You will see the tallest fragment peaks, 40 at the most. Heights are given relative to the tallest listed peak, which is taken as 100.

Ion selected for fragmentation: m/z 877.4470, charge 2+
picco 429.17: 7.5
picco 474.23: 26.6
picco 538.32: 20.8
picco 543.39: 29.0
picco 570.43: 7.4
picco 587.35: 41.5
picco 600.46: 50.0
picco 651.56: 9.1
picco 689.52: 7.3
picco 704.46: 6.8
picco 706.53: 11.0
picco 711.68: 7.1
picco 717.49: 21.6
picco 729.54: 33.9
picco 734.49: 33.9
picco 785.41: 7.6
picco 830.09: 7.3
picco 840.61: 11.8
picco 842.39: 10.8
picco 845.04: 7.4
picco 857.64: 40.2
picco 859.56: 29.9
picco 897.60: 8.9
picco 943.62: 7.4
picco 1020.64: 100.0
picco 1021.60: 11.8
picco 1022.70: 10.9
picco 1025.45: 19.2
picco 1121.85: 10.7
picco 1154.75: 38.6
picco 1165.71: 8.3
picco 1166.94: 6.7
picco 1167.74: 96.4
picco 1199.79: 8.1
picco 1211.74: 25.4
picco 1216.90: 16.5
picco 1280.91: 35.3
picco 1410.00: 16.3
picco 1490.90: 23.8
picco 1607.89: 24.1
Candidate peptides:
1) (cam)-VGMELFYQEGPSIVK: 0.70
Annotated peaks: 474.23 b4, 543.39 y5, 570.43 b5-NH3, 587.35 b5, 600.46 y6, 706.53 a6, 711.68 y7-H2O, 717.49 b6-NH3, 729.54 y7, 734.49 b6, 840.61 y8-NH3, 857.64 y8, 897.60 b7, 1020.64 y9, 1021.60 y9 13C, 1025.45 b8, 1154.75 b9, 1167.74 y10, 1211.74 b10, 1280.91 y11, 1410.00 y12, 1490.90 b13-H2O, 1607.89 b14

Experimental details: Organism of origin: Bacillus subtilis subsp. subtilis str. 168. Experimental condition: strain: 168 trp+; material: cells; extract: trypsin digest; method: LTQ Orbitrap Elite, CID. The protease used was trypsin. Fragmentation | CID. Low-resolution MS/MS; allow 0.5 m/z on fragment masses.